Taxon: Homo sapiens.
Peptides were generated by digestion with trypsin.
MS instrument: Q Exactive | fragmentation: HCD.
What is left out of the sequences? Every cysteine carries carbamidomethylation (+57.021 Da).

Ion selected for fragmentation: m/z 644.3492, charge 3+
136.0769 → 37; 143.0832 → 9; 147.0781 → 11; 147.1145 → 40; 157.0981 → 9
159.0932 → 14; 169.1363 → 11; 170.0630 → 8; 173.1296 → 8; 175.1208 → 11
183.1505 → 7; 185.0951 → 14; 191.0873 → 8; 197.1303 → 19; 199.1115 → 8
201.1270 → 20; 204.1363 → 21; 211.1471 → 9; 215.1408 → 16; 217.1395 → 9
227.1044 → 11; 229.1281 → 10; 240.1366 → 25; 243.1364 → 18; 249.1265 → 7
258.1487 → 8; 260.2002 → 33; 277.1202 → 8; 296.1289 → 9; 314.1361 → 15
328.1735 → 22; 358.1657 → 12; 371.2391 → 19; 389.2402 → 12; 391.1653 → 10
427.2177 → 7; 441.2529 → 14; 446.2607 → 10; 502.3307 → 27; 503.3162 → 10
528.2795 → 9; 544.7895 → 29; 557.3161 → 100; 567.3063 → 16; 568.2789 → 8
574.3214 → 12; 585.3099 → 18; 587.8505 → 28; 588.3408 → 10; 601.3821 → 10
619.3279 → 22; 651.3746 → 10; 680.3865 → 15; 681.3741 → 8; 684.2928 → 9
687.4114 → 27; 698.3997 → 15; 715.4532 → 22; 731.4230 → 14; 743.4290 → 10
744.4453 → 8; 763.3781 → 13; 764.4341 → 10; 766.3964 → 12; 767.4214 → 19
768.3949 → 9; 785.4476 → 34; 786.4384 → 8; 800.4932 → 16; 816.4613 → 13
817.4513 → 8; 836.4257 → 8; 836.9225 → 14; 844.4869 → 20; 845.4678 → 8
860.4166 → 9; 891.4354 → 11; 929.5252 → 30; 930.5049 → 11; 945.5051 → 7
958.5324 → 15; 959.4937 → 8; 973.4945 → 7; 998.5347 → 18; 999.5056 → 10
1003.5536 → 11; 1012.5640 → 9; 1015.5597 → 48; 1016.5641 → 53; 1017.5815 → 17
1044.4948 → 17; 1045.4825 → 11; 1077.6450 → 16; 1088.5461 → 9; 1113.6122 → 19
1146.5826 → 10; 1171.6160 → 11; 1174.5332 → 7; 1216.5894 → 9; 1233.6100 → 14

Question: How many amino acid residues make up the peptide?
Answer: 17 amino acid residues.

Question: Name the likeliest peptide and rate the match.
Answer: EKPVMISMGNENVLEIK, 99%

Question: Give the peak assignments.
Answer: 147.1145 = y1; 260.2002 = y2; 389.2402 = y3; 502.3307 = y4; 715.4532 = y6; 844.4869 = y7; 958.5324 = y8; 1015.5597 = y9; 1146.5826 = y10; 1233.6100 = y11; 258.1487 = b2; 585.3099 = b5; 698.3997 = b6; 973.4945 = b9; 1216.5894 = b11; 836.4257 = b15²⁺; 371.2391 = y3-H2O; 998.5347 = y9-NH3; 240.1366 = b2-H2O; 567.3063 = b5-H2O; 568.2789 = b5-NH3; 680.3865 = b6-H2O; 681.3741 = b6-NH3; 767.4214 = b7-H2O; 768.3949 = b7-NH3; 763.3781 = b14-NH3²⁺; 557.3161 = a5; 945.5051 = a9; 328.1735 = int PVM; 836.9225 = b15²⁺ 13C; 1016.5641 = y9 13C

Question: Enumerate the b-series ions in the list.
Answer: b2, b5, b6, b9, b11 and b15.

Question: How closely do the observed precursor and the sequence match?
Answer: +18.3 ppm, based on a calculated m/z of 644.3374.

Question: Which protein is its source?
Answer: Hepatocyte growth factor receptor (MET, P08581), residues 845 to 861.

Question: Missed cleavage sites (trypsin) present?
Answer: Zero.